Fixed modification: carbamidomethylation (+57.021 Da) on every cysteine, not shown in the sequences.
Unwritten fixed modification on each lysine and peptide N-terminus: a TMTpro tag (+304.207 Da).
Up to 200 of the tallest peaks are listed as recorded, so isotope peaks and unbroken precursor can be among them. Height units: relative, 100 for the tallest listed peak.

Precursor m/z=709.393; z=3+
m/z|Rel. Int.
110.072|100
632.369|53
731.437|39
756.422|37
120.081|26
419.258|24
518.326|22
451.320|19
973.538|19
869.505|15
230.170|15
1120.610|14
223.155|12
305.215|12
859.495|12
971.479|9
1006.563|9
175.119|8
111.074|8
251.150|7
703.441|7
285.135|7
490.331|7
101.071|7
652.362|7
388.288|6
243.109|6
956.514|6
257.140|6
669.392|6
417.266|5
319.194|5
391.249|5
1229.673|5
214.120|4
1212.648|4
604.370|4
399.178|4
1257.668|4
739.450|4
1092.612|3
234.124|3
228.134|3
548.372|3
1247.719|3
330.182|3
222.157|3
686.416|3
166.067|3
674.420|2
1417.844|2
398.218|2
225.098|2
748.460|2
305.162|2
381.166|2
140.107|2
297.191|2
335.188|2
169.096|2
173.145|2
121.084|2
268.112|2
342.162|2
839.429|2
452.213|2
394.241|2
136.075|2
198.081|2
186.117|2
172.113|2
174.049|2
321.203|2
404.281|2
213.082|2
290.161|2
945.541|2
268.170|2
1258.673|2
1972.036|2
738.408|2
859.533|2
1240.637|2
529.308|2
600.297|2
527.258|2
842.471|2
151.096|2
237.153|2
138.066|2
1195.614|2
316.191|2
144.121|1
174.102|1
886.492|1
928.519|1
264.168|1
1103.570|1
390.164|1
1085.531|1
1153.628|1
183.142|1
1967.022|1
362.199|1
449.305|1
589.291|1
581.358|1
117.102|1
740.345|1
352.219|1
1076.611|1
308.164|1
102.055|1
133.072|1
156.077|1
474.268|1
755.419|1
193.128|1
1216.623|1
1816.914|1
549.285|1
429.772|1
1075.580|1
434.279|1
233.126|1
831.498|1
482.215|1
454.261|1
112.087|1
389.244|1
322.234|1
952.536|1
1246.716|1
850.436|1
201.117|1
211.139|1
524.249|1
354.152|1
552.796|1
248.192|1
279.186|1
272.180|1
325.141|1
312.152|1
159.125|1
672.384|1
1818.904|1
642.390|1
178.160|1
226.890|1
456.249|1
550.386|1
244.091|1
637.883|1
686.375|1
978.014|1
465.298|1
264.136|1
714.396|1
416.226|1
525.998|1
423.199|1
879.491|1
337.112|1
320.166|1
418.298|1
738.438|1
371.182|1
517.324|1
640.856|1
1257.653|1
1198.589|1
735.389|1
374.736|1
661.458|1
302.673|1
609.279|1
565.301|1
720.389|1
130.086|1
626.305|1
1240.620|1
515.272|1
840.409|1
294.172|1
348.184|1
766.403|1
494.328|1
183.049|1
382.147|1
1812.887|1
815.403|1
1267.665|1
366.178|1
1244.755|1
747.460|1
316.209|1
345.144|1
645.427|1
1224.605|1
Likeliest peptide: NVNVQNFHISW[Dioxidation]K - fairly confident, 90%
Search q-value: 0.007
Source protein: Alpha-actinin-4 (ACTN4, O43707)
Species: Homo sapiens
Fragment annotation:
- immonium Q, 101.071
- immonium H, 110.072
- immonium H isotope, 111.074
- immonium F, 120.081
- immonium F isotope, 121.084
- VN internal, 214.120
- HI-28 internal, 223.155
- VQ internal, 228.134
- QN internal, 243.109
- HI internal, 251.150
- FH-28 internal, 257.140
- FH internal, 285.135
- tag ion, 305.215
- FHI internal, 398.218
- NFH internal, 399.178
- b1, 419.258
- y1, 451.320
- a2, 490.331
- b2, 518.326
- a3, 604.370
- b3, 632.369
- y2-17, 652.362
- y2, 669.392
- a4, 703.441
- b10-18^2, 720.389
- b4, 731.437
- y3-18, 738.408
- y3, 756.422
- a5, 831.498
- b5-17, 842.471
- b5, 859.495
- y4, 869.505
- a6, 945.541
- b6-17, 956.514
- b6, 973.538
- y5, 1006.563
- a7, 1092.612
- b7-17, 1103.570
- b7, 1120.610
- y6, 1153.628
- a8, 1229.673
- b8-17, 1240.637
- b8, 1257.668
- b8 isotope, 1258.673
- y7, 1267.665

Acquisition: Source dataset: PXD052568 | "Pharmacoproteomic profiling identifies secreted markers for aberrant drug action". Sampled organism(s): Homo sapiens. Sample details: strain: HepaRG. Protease: trypsin.